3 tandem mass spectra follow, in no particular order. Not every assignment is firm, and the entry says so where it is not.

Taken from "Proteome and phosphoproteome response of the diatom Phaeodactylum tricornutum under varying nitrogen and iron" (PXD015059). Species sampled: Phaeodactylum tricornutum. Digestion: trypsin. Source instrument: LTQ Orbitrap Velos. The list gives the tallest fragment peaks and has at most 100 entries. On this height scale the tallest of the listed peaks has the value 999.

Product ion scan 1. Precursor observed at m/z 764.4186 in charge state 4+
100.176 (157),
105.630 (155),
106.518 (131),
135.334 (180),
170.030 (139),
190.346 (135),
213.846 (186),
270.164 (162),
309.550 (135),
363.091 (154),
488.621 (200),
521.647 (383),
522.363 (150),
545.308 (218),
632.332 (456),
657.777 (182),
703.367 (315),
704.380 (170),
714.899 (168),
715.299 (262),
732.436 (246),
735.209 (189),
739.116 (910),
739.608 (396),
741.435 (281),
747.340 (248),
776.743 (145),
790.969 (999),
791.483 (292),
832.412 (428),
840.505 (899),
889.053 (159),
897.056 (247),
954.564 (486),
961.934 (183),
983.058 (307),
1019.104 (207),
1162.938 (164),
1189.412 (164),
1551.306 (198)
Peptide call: (itraq8)-VTVTK(itraq8)NETVVLDGAGEQ(deam)ASIQER selected as M+1 - leaning, 70% or (itraq8)-VTVTK(itraq8)NETVVLDGAGEQASIQER selected as M+2 - doubtful, 15%
Either deamidation, or the instrument picked a heavier isotope.
Annotation (first sequence): b9(2+) at 790.97 | b10(2+) at 840.51 | b12(2+) at 954.56 | y5 at 632.33 | y7 at 832.41 | y6 at 703.37 | b13(2+) at 983.06 | b8(2+) at 741.44 | b11(2+) at 897.06 | b8-H2O(2+) at 732.44 | y4 at 545.31

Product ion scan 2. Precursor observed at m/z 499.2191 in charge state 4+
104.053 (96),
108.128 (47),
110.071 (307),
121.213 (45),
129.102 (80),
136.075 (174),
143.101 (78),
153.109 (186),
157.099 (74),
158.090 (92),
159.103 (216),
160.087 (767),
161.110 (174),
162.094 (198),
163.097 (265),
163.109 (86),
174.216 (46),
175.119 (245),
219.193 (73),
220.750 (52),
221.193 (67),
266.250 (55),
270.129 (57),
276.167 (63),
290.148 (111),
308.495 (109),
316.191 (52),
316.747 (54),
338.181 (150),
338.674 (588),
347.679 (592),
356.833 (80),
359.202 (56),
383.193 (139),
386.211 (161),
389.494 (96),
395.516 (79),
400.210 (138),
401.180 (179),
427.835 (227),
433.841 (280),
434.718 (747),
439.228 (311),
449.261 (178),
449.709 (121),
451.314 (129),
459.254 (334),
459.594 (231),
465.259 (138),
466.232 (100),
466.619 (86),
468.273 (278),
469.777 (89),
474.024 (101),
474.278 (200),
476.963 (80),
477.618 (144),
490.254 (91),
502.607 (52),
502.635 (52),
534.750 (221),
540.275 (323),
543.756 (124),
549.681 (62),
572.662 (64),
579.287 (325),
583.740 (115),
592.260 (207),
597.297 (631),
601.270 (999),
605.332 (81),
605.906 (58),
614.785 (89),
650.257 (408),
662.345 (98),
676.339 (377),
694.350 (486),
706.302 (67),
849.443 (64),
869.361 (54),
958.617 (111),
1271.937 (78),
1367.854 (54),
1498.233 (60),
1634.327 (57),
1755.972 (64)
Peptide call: (itraq8)-YHGHS(ph)MSDPGTTYR selected as M+1 - fairly confident, 85% or (itraq8)-YHGHSMS(ph)DPGTTYR selected as M+1 - doubtful, 15%
The peaks do not settle the modification site.
Annotation (first sequence): b8-H3PO4(2+) at 601.27 | b5-H3PO4(2+) at 434.72 | y5 at 597.30 | y6(2+) at 347.68 | y6-H2O(2+) at 338.67 | y6 at 694.35 | b8(2+) at 650.26 | y6-H2O at 676.34 | y5-H2O at 579.29 | y4 at 540.28 | y3 at 439.23 | immonium H at 110.07 | b8(3+) at 433.84 | b1 at 468.27 | y1 at 175.12 | immonium Y at 136.08 | y2 at 338.18 | b4(2+) at 400.21 | b7-H3PO4(2+) at 543.76 | b7-H2O(2+) at 583.74 | y5-H2O(2+) at 290.15 | immonium M at 104.05 | y1-NH3 at 158.09 | b2 at 605.33

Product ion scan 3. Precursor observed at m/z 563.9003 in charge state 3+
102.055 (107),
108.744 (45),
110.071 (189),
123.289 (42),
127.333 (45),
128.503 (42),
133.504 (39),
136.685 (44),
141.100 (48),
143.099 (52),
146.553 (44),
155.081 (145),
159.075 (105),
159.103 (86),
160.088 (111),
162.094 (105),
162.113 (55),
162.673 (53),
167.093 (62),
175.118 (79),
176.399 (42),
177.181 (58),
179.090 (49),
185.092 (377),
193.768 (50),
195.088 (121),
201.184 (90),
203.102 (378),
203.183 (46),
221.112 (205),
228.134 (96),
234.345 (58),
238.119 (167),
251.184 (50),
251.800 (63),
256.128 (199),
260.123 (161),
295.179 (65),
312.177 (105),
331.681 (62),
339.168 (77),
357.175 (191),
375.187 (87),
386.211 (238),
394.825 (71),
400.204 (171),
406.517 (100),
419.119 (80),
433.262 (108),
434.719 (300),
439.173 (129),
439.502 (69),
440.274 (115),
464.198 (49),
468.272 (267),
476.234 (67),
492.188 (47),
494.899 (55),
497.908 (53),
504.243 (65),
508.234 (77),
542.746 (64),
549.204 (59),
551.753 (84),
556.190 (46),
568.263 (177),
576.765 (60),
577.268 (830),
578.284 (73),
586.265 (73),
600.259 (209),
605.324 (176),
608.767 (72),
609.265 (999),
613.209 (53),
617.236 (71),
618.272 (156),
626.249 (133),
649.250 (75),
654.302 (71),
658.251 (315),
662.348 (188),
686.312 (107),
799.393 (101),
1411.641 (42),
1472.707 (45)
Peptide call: (itraq8)-YHGHS(ph)M(ox)SDPGTT - confident, 98%
Annotation: b8-H3PO4(2+) at 609.27 | y2-H2O at 203.10 | b8(2+) at 658.25 | b5-H3PO4(2+) at 434.72 | b1 at 468.27 | y2 at 221.11 | int. PGT at 256.13 | y4-H2O at 357.18 | immonium H at 110.07 | b3 at 662.35 | b2 at 605.32 | b4(2+) at 400.20 | y3-H2O at 260.12 | a1 at 440.27 | y1-H2O at 102.06 | b10-H3PO4(2+) at 686.31 | b4 at 799.39 | y4 at 375.19 | b7-H3PO4(2+) at 551.75 | b6-H3PO4(2+) at 508.23 | b8-H2O(2+) at 649.25 | b3(2+) at 331.68